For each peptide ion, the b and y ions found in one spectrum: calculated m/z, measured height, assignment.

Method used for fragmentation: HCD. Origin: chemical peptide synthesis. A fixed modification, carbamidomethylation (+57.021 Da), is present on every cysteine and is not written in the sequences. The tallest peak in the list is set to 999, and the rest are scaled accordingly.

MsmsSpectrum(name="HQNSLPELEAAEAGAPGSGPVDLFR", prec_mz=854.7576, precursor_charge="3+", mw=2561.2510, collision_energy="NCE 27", ms2=[(175.119, 30, "y(1)"), (266.125, 10, "b(2)"), (322.187, 30, "y(2)"), (380.168, 10, "b(3)"), (403.693, 20, "b(7)^2"), (435.271, 70, "y(3)"), (460.235, 80, "b(8)^2"), (467.200, 10, "b(4)"), (522.777, 739, "y(10)^2"), (524.757, 320, "b(9)^2"), (550.298, 30, "y(4)"), (558.296, 70, "y(11)^2"), (560.275, 490, "b(10)^2"), (580.284, 270, "b(5)"), (595.794, 350, "b(11)^2"), (660.315, 220, "b(12)^2"), (695.833, 130, "b(13)^2"), (724.344, 150, "b(14)^2"), (746.420, 50, "y(6)"), (759.863, 30, "b(15)^2"), (803.441, 90, "y(7)"), (806.379, 70, "b(7)"), (890.473, 50, "y(8)"), (919.463, 70, "b(8)"), (947.495, 70, "y(9)"), (1044.547, 999, "y(10)"), (1048.506, 90, "b(9)"), (1115.584, 50, "y(11)"), (1119.543, 90, "b(10)"), (1172.606, 220, "y(12)"), (1190.580, 60, "b(11)"), (1243.643, 60, "y(13)"), (1319.623, 30, "b(12)"), (1372.686, 20, "y(14)"), (1390.660, 20, "b(13)"), (1447.681, 20, "b(14)"), (1518.718, 110, "b(15)")])

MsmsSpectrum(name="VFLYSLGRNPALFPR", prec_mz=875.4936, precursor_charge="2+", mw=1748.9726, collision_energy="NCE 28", ms2=[(175.119, 480, "y(1)"), (247.144, 679, "b(2)"), (272.172, 999, "y(2)"), (360.228, 360, "b(3)"), (419.240, 440, "y(3)"), (609.835, 320, "b(11)^2"), (610.324, 120, "b(5)"), (614.352, 120, "y(11)^2"), (666.377, 120, "b(12)^2"), (700.414, 599, "y(6)"), (814.457, 599, "y(7)"), (936.530, 160, "b(8)"), (1027.580, 80, "y(9)"), (1050.573, 360, "b(9)"), (1218.663, 160, "b(11)"), (1331.747, 440, "b(12)"), (1478.815, 599, "b(13)")])

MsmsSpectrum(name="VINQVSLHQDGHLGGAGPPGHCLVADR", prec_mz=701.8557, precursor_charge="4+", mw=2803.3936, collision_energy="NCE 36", ms2=[(175.119, 569, "y(1)"), (213.160, 310, "b(2)"), (327.203, 110, "b(3)"), (342.171, 290, "y(9)^3"), (361.183, 290, "y(3)"), (435.716, 100, "y(7)^2"), (455.261, 100, "b(4)"), (460.251, 230, "y(4)"), (512.753, 110, "y(9)^2"), (561.280, 889, "y(10)^2"), (573.336, 260, "y(5)"), (589.790, 280, "y(11)^2"), (682.330, 400, "y(14)^2"), (684.326, 400, "y(20)^3"), (733.366, 589, "y(6)"), (738.872, 120, "y(15)^2"), (835.913, 90, "y(17)^2"), (870.425, 100, "y(7)"), (893.426, 100, "y(18)^2"), (927.447, 270, "y(8)"), (1024.499, 999, "y(9)"), (1025.985, 130, "y(20)^2"), (1121.552, 140, "y(10)"), (1178.573, 440, "y(11)"), (1306.632, 80, "y(13)"), (1363.654, 330, "y(14)"), (1476.738, 100, "y(15)")])

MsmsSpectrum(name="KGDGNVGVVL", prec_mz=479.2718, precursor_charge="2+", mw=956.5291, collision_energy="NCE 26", ms2=[(132.102, 250, "y(1)"), (231.170, 330, "y(2)"), (286.145, 10, "b(6)^2"), (314.656, 100, "b(7)^2"), (364.190, 60, "b(8)^2"), (413.725, 10, "b(9)^2"), (472.215, 20, "b(5)"), (571.283, 50, "b(6)"), (628.305, 270, "b(7)"), (727.373, 999, "b(8)"), (826.442, 370, "b(9)")])

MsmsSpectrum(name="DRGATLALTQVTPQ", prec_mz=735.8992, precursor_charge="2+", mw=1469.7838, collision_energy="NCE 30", ms2=[(147.076, 160, "y(1)"), (244.129, 999, "y(2)"), (343.185, 10, "b(7)^2"), (345.177, 130, "y(3)"), (399.727, 20, "b(8)^2"), (450.251, 40, "b(9)^2"), (514.280, 20, "b(10)^2"), (563.814, 20, "b(11)^2"), (614.326, 80, "b(6)"), (685.363, 60, "b(7)"), (798.447, 90, "b(8)"), (899.495, 40, "b(9)"), (1027.553, 80, "b(10)"), (1126.621, 90, "b(11)"), (1199.663, 100, "y(12)"), (1227.669, 370, "b(12)")])

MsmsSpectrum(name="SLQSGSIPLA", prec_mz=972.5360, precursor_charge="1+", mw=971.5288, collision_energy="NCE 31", ms2=[(201.123, 310, "b(2)"), (203.139, 100, "y(2)"), (300.192, 999, "y(3)"), (329.182, 529, "b(3)"), (413.276, 180, "y(4)"), (416.214, 240, "b(4)"), (473.235, 210, "b(5)"), (560.267, 310, "b(6)"), (673.352, 110, "b(7)"), (770.404, 30, "b(8)")])

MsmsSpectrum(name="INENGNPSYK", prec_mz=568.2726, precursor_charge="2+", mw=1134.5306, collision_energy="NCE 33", ms2=[(147.113, 280, "y(1)"), (228.134, 310, "b(2)"), (310.176, 190, "y(2)"), (357.177, 70, "b(3)"), (397.208, 90, "y(3)"), (494.261, 999, "y(4)"), (608.304, 90, "y(5)"), (665.325, 440, "y(6)"), (779.368, 490, "y(7)"), (908.411, 559, "y(8)"), (1022.454, 559, "y(9)")])

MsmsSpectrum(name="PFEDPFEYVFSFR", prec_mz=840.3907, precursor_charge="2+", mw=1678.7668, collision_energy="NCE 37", ms2=[(175.119, 160, "y(1)"), (245.128, 490, "b(2)"), (322.187, 50, "y(2)"), (374.171, 420, "b(3)"), (409.219, 70, "y(3)"), (489.198, 230, "b(4)"), (556.288, 130, "y(4)"), (586.251, 10, "b(5)"), (655.356, 100, "y(5)"), (818.420, 250, "y(6)"), (862.362, 10, "b(7)"), (947.462, 140, "y(7)"), (1094.531, 120, "y(8)"), (1191.583, 999, "y(9)"), (1306.610, 70, "y(10)"), (1435.653, 70, "y(11)"), (1582.721, 40, "y(12)")])

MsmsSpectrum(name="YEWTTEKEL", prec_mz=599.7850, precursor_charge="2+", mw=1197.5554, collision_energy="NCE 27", ms2=[(132.102, 130, "y(1)"), (293.113, 679, "b(2)"), (389.239, 180, "y(3)"), (453.732, 90, "y(7)^2"), (479.193, 80, "b(3)"), (518.282, 70, "y(4)"), (534.238, 60, "b(8)^2"), (580.240, 50, "b(4)"), (619.330, 270, "y(5)"), (720.377, 390, "y(6)"), (906.457, 999, "y(7)"), (1035.499, 140, "y(8)"), (1067.468, 100, "b(8)")])

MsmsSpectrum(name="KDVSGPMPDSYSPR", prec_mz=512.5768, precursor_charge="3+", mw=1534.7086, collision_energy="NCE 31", ms2=[(175.119, 60, "y(1)"), (244.129, 20, "b(2)"), (272.172, 60, "y(2)"), (292.656, 80, "b(6)^2"), (343.198, 40, "b(3)"), (359.204, 170, "y(3)"), (411.193, 839, "y(7)^2"), (430.230, 20, "b(4)"), (487.251, 999, "b(5)"), (522.267, 180, "y(4)"), (584.304, 180, "b(6)"), (609.299, 629, "y(5)"), (715.344, 549, "b(7)"), (724.326, 559, "y(6)"), (821.379, 989, "y(7)"), (927.424, 40, "b(9)"), (952.419, 40, "y(8)")])

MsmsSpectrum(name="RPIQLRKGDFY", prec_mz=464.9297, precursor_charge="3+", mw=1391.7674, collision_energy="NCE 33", ms2=[(182.081, 200, "y(1)"), (254.161, 20, "b(2)"), (329.150, 20, "y(2)"), (367.245, 30, "b(3)"), (382.748, 20, "b(6)^2"), (446.796, 20, "b(7)^2"), (475.306, 30, "b(8)^2"), (495.304, 20, "b(4)"), (532.820, 999, "b(9)^2"), (606.354, 100, "b(10)^2"), (618.840, 10, "y(10)^2")])

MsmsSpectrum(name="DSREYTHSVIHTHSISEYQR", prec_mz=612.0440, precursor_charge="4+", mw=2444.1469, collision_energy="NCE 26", ms2=[(445.194, 999, "b(7)^2"), (488.710, 500, "b(8)^2"), (510.249, 500, "y(8)^2"), (521.915, 500, "b(13)^3"), (550.925, 999, "b(14)^3"), (682.315, 999, "y(5)"), (778.894, 999, "y(13)^2"), (882.432, 999, "y(7)")])

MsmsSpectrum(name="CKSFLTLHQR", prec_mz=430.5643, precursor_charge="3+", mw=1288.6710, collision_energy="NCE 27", ms2=[(175.119, 130, "y(1)"), (220.622, 390, "y(3)^2"), (277.164, 150, "y(4)^2"), (289.133, 110, "b(2)"), (303.178, 300, "y(2)"), (327.688, 150, "y(5)^2"), (369.186, 50, "b(6)^2"), (376.165, 30, "b(3)"), (384.230, 130, "y(6)^2"), (425.728, 10, "b(7)^2"), (440.236, 999, "y(3)"), (457.764, 110, "y(7)^2"), (494.258, 30, "b(8)^2"), (501.280, 480, "y(8)^2"), (523.233, 130, "b(4)"), (553.320, 450, "y(4)"), (558.287, 20, "b(9)^2"), (565.327, 100, "y(9)^2"), (636.317, 130, "b(5)"), (654.368, 480, "y(5)"), (737.365, 150, "b(6)"), (767.452, 130, "y(6)"), (850.449, 60, "b(7)"), (1001.553, 10, "y(8)")])

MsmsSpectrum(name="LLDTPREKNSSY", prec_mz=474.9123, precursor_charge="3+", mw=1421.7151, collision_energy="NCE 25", ms2=[(182.081, 40, "y(1)"), (227.175, 80, "b(2)"), (490.743, 40, "y(8)^2"), (541.267, 120, "y(9)^2"), (598.781, 999, "y(10)^2"), (655.323, 559, "y(11)^2")])